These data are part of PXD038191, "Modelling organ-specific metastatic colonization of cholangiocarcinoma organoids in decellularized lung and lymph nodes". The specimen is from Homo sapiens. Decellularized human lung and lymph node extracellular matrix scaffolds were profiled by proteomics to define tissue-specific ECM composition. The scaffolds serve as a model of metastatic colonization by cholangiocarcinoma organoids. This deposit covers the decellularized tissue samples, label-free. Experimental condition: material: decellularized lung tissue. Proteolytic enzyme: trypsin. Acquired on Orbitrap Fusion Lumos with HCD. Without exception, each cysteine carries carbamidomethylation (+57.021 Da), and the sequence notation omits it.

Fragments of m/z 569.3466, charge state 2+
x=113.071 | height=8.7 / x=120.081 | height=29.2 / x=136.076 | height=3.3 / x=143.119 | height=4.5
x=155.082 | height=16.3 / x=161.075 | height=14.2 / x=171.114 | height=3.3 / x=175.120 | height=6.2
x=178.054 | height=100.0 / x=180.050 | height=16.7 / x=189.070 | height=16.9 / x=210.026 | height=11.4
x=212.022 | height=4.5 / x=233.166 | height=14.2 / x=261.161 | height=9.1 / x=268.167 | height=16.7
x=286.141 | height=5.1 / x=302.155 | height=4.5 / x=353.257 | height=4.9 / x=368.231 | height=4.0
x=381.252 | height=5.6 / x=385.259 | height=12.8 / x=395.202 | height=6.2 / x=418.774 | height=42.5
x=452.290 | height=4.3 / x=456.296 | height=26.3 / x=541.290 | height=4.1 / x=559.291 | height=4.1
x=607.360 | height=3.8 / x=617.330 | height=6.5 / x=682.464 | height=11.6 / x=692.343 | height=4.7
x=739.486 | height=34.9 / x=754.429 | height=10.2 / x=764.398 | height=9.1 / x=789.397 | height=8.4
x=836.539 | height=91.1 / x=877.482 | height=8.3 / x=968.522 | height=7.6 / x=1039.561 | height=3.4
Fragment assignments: y1 175.120, y3 385.259, y4 456.296, y6 682.464, y7 739.486, y8 836.539, y8++ 418.774, b2 189.070, b3 302.155, y3-NH3 368.231, a2 161.075, int(GL-CO) 143.119, int(PG) 155.082, int(GL) 171.114, int(LPG) 268.167, int(LPGL) 381.252, int(PGLLA) 452.290
Proposed peptides:
1. GMLPGLLAPLR 0.99
Modifications: none
Explained intensity: 53%
Backbone bonds with an ion: 7 of 10
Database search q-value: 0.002
Protein match: Collagen alpha-3(VI) chain (COL6A3, P12111)
Protein's organism: Homo sapiens
Order not shown by the fragments: G1-M2, P9-L10